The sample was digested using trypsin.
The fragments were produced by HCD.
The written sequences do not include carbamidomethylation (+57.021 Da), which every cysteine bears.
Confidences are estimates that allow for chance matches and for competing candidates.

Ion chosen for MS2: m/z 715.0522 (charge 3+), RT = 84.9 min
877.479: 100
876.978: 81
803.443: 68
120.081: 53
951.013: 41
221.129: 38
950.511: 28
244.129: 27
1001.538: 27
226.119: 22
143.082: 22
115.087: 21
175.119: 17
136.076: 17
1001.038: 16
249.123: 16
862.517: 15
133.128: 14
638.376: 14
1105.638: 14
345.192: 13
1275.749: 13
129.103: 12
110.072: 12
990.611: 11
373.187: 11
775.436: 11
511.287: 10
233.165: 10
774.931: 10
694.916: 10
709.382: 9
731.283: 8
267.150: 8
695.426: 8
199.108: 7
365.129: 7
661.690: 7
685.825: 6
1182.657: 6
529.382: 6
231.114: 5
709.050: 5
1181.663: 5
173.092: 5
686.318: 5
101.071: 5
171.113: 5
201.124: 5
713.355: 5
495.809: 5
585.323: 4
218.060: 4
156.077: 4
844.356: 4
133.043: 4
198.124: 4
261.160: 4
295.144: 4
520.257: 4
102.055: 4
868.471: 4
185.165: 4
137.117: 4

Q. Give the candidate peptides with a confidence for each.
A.
1. AATFFGCIGIDKFGEILKR (near certain, 99%)

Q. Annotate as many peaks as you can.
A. imm E (102.055) | a2 (115.087) | imm F (120.081) | imm C(cam) (133.043) | b2 (143.082) | int(IG) (171.113) | int(AT) (173.092) | y1 (175.119) | int(GC) (218.060) | int(TF-CO) (221.129) | b3-H2O (226.119) | int(TF-H2O) (231.114) | b3 (244.129) | int(TF) (249.123) | int(FF-CO) (267.150) | int(FF) (295.144) | int(FGC) (365.129) | b4-H2O (373.187) | y8^2+ (495.809) | b5-H2O (520.257) | y4 (529.382) | y11^2+ (638.376) | y12^2+ (694.916) | p-H2O^3+ (709.050) | p-NH3^3+ (709.382) | y13^2+ (774.931) | y13^2+ isotope (775.436) | y14^2+ (803.443) | y7 (862.517) | y15-NH3^2+ (868.471) | y15^2+ (876.978) | y15^2+ isotope (877.479) | y16^2+ (950.511) | y16^2+ isotope (951.013) | y8 (990.611) | y17^2+ (1001.038) | y17^2+ isotope (1001.538) | y9 (1105.638) | y11 (1275.749)

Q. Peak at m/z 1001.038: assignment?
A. The peak at m/z 1001.038 is the ion y17^2+, which here means the last 17 residues (TFFGCIGIDKFGEILKR), charge 2+.

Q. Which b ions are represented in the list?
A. b2 and b3.